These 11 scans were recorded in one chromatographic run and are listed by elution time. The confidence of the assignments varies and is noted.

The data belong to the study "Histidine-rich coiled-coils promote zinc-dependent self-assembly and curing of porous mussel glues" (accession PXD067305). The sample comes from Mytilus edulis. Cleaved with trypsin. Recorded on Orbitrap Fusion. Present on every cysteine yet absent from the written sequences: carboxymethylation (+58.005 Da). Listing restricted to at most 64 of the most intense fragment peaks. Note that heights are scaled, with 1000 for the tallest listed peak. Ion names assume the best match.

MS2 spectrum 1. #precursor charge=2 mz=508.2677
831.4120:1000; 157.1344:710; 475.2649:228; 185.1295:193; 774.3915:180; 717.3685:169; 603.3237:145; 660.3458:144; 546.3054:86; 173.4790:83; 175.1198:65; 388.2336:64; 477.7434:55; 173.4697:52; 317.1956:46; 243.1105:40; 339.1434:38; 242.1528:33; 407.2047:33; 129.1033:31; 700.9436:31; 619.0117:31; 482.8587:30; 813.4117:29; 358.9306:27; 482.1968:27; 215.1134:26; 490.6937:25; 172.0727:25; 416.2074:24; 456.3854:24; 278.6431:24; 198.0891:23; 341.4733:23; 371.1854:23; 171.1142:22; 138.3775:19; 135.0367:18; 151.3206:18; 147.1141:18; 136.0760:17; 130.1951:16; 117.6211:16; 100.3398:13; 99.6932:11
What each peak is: 157.1344 a(2), 171.1142 int(LG), 172.0727 int(GGG), 175.1198 y(1), 185.1295 b(2), 242.1528 b(3), 243.1105 int(GGGA), 317.1956 y(3), 388.2336 y(4), 407.2047 y(11)-H2O^2+, 416.2074 y(11)^2+, 475.2649 y(5), 546.3054 y(6), 603.3237 y(7), 660.3458 y(8), 717.3685 y(9), 774.3915 y(10), 831.4120 y(11)
Candidates:
#1 ALGGGGGASAAAR, probability 0.99

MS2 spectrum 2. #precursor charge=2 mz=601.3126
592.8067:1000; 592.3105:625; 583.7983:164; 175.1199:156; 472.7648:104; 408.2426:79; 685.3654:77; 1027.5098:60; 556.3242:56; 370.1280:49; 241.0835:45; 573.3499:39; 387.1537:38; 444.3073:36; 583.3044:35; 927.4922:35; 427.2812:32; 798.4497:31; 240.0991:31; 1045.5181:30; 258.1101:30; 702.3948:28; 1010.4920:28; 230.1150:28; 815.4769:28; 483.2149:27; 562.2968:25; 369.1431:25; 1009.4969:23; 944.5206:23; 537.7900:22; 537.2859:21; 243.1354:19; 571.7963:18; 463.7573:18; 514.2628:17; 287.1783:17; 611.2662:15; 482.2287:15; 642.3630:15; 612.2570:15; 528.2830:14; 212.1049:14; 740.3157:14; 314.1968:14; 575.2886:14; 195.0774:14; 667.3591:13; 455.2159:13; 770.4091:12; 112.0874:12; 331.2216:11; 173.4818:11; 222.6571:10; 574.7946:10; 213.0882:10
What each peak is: 112.0874 Imm-R-NH3, 175.1199 y(1), 230.1150 a(2), 240.0991 b(2)-H2O, 241.0835 b(2)-NH3, 243.1354 int(EL), 258.1101 b(2), 287.1783 y(4)^2+, 314.1968 y(2)-NH3, 331.2216 y(2), 369.1431 b(3)-H2O, 370.1280 b(3)-NH3, 387.1537 b(3), 408.2426 y(6)^2+, 427.2812 y(3)-NH3, 444.3073 y(3), 463.7573 y(7)-H2O^2+, 472.7648 y(7)^2+, 482.2287 b(4)-H2O, 483.2149 b(4)-NH3, 514.2628 b(8)^2+, 528.2830 y(8)-H2O^2+, 537.2859 y(8)^2+, 537.7900 y(8)^2+ isotope, 556.3242 y(4)-NH3, 573.3499 y(4), 592.3105 parent-H2O^2+, 592.8067 parent-NH3^2+, 611.2662 b(5)-H2O, 612.2570 b(5)-NH3, 685.3654 y(5)-NH3, 702.3948 y(5), 740.3157 b(6)-H2O, 798.4497 y(6)-NH3, 815.4769 y(6), 927.4922 y(7)-NH3, 944.5206 y(7), 1009.4969 b(8)-H2O, 1010.4920 b(8)-NH3, 1027.5098 b(8)
Candidates:
#1 QEELEEIRR, probability 0.99

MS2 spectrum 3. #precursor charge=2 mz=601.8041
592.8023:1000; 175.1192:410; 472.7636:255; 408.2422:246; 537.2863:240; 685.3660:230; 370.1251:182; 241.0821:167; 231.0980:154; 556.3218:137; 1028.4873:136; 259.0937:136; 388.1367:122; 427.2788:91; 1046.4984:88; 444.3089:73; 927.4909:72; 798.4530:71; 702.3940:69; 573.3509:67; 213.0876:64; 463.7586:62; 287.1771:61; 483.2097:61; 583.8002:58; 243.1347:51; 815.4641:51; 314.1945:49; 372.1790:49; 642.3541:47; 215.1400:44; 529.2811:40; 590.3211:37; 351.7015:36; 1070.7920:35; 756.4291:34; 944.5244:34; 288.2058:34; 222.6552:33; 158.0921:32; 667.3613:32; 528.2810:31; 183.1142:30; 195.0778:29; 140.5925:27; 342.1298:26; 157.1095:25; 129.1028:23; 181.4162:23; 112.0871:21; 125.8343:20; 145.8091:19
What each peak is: 112.0871 Imm-R-NH3, 157.1095 y(1)-H2O, 158.0921 y(1)-NH3, 175.1192 y(1), 215.1400 int(EL-CO), 231.0980 a(2), 241.0821 b(2)-H2O, 243.1347 int(EL), 259.0937 b(2), 287.1771 y(4)^2+, 288.2058 y(2), 351.7015 y(5)^2+, 370.1251 b(3)-H2O, 372.1790 int(EEL), 388.1367 b(3), 408.2422 y(6)^2+, 427.2788 y(3)-NH3, 444.3089 y(3), 463.7586 y(7)-H2O^2+, 472.7636 y(7)^2+, 483.2097 b(4)-H2O, 528.2810 y(8)-H2O^2+, 537.2863 y(8)^2+, 556.3218 y(4)-NH3, 573.3509 y(4), 592.8023 parent-H2O^2+, 685.3660 y(5)-NH3, 702.3940 y(5), 798.4530 y(6)-NH3, 815.4641 y(6), 927.4909 y(7)-NH3, 944.5244 y(7), 1028.4873 b(8)
Candidates:
#1 EEELEERLR, probability 0.75

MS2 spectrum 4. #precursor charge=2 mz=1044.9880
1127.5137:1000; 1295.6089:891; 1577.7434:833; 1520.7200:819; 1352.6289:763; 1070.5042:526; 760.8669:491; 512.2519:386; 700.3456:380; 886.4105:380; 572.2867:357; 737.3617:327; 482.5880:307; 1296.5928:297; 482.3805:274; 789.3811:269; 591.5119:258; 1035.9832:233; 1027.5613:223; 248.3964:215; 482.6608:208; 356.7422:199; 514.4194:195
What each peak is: 512.2519 b(6), 572.2867 y(6), 700.3456 y(7), 737.3617 b(9), 760.8669 y(17)^2+, 789.3811 y(18)^2+, 886.4105 y(9), 1035.9832 parent-H2O^2+, 1070.5042 y(11), 1127.5137 y(12), 1295.6089 y(14), 1352.6289 y(15), 1520.7200 y(17), 1577.7434 y(18)
Candidates:
#1 GPTGAQGPAGPAGPSGEQGPGGER, probability 0.90

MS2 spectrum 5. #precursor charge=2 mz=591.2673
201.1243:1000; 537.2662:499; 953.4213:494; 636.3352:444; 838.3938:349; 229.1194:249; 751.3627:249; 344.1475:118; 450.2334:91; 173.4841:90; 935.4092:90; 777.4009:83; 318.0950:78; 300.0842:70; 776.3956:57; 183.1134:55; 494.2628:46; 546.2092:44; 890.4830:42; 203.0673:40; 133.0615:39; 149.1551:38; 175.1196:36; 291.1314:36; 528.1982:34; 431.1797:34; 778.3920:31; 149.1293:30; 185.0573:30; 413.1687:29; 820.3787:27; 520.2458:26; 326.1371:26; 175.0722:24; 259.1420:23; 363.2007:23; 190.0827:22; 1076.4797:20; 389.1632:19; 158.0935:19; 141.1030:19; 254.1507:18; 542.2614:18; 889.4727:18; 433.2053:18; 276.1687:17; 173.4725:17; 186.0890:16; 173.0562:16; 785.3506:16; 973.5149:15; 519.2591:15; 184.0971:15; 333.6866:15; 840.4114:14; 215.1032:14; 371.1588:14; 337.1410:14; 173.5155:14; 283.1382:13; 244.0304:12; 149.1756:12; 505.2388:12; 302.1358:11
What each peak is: 158.0935 y(1)-NH3, 175.0722 int(SS), 175.1196 y(1), 185.0573 int(DS-H2O), 201.1243 a(2), 203.0673 int(DS), 215.1032 int(DV), 229.1194 b(2), 259.1420 y(2)-NH3, 276.1687 y(2), 300.0842 int(DSD-H2O), 302.1358 int(SDV), 318.0950 int(DSD), 326.1371 b(3)-H2O, 344.1475 b(3), 363.2007 y(3), 413.1687 b(4)-H2O, 431.1797 b(4), 433.2053 y(4)-NH3, 450.2334 y(4), 519.2591 y(5)-H2O, 528.1982 b(5)-H2O, 537.2662 y(5), 546.2092 b(5), 636.3352 y(6), 751.3627 y(7), 820.3787 y(8)-H2O, 838.3938 y(8), 935.4092 y(9)-H2O, 953.4213 y(9)
Candidates:
#1 DLDSDVSSSTR, probability 0.99

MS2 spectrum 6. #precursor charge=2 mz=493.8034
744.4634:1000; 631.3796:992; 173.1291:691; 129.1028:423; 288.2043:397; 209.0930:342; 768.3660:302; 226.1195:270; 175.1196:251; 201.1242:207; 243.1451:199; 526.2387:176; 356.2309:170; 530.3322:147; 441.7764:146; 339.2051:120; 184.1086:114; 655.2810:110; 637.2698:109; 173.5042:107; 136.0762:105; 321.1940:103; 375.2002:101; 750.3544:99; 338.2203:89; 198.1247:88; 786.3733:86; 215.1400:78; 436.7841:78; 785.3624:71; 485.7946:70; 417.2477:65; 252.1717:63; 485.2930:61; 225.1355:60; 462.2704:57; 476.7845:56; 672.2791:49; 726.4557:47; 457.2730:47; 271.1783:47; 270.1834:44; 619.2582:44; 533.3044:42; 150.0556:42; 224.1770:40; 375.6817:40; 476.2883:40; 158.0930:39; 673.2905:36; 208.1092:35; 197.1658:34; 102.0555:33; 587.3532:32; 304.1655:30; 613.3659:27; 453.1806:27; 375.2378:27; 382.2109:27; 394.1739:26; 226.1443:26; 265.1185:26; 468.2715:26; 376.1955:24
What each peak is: 102.0555 Imm-E, 158.0930 y(1)-NH3, 175.1196 y(1), 215.1400 int(LT), 225.1355 b(2)-H2O, 226.1195 b(2)-NH3, 243.1451 b(2), 271.1783 y(2)-NH3, 288.2043 y(2), 338.2203 b(3)-H2O, 339.2051 b(3)-NH3, 356.2309 b(3), 417.2477 y(3), 436.7841 y(7)^2+, 485.2930 parent-NH3^2+, 485.7946 parent-NH3^2+ isotope, 530.3322 y(4), 613.3659 y(5)-H2O, 631.3796 y(5), 726.4557 y(6)-H2O, 744.4634 y(6)
Candidates:
#1 NKLTIEIR, probability 0.99

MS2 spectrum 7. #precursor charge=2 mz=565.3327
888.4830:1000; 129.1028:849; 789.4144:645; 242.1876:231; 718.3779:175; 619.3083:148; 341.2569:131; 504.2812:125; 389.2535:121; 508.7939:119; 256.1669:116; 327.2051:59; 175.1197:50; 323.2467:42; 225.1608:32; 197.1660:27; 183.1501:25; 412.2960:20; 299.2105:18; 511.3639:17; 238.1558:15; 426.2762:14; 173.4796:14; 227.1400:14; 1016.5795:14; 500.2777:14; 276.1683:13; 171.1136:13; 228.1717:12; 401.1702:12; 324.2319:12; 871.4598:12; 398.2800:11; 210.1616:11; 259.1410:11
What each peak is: 171.1136 int(VA), 175.1197 y(1), 225.1608 b(2)-NH3, 228.1717 int(KV), 242.1876 b(2), 259.1410 y(2)-NH3, 276.1683 y(2), 299.2105 int(KVA), 323.2467 b(3)-H2O, 324.2319 b(3)-NH3, 341.2569 b(3), 389.2535 y(3), 398.2800 int(KVAV), 401.1702 int(AVDD), 412.2960 b(4), 500.2777 y(9)-NH3^2+, 504.2812 y(4), 508.7939 y(9)^2+, 511.3639 b(5), 619.3083 y(5), 718.3779 y(6), 789.4144 y(7), 871.4598 y(8)-NH3, 888.4830 y(8), 1016.5795 y(9)
Candidates:
#1 LKVAVDDLTR, probability 0.99

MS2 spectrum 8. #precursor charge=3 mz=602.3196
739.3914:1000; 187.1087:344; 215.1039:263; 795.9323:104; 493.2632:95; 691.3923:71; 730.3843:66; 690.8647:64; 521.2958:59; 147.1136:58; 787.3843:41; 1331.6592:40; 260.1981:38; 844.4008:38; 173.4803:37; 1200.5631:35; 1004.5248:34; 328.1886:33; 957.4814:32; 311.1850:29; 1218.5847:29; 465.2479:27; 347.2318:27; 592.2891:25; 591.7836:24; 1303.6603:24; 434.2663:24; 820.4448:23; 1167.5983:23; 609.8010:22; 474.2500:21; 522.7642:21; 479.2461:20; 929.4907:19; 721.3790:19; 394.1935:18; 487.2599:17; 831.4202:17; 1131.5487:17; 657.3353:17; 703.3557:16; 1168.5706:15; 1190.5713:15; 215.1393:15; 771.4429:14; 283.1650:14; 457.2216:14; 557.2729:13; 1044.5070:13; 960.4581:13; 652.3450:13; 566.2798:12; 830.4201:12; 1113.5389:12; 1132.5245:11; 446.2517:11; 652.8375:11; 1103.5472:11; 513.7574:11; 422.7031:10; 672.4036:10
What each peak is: 147.1136 y(1), 187.1087 a(2), 215.1039 b(2), 260.1981 y(2), 311.1850 int(PGR), 328.1886 b(3), 347.2318 y(3), 434.2663 y(4), 474.2500 int(PGRY), 493.2632 b(9)^2+, 521.2958 y(5), 690.8647 y(13)^2+, 730.3843 y(14)-H2O^2+, 739.3914 y(14)^2+, 795.9323 y(15)^2+, 820.4448 y(8), 1004.5248 y(10), 1167.5983 y(11)
Candidates:
#1 DVIPGRYPSEGLSSSLK, probability 0.99

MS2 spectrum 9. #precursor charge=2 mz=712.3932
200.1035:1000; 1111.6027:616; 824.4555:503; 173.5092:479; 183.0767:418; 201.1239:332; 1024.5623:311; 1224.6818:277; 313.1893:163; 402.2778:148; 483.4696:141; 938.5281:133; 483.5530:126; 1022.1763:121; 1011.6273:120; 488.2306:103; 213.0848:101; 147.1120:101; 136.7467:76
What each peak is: 147.1120 y(1), 183.0767 b(2)-NH3, 200.1035 b(2), 201.1239 int(LS), 313.1893 b(3), 402.2778 y(4), 824.4555 y(8), 1024.5623 y(10), 1111.6027 y(11), 1224.6818 y(12)
Candidates:
#1 AQLSSLSATYAALK, probability 0.90

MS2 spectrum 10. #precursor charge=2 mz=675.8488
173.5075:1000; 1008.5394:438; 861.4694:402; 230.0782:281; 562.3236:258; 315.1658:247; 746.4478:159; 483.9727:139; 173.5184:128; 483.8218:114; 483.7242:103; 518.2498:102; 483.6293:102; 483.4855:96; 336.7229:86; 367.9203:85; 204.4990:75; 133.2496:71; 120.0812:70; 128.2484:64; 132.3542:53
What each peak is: 120.0812 Imm-F, 230.0782 b(3), 315.1658 int(QSV), 562.3236 y(5), 746.4478 y(7), 861.4694 y(8), 1008.5394 y(9)
Candidates:
#1 GGDLFDAITQSVK, probability 0.90

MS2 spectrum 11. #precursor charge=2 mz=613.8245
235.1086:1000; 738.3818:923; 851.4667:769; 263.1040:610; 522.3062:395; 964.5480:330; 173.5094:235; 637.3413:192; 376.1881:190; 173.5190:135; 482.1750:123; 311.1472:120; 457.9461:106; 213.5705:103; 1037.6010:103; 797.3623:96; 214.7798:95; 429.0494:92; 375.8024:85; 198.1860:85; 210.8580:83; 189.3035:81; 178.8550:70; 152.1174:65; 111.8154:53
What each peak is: 235.1086 a(2), 263.1040 b(2), 376.1881 b(3), 522.3062 y(4), 738.3818 y(6), 851.4667 y(7), 964.5480 y(8)
Candidates:
#1 DFLLTDLAYR, probability 0.99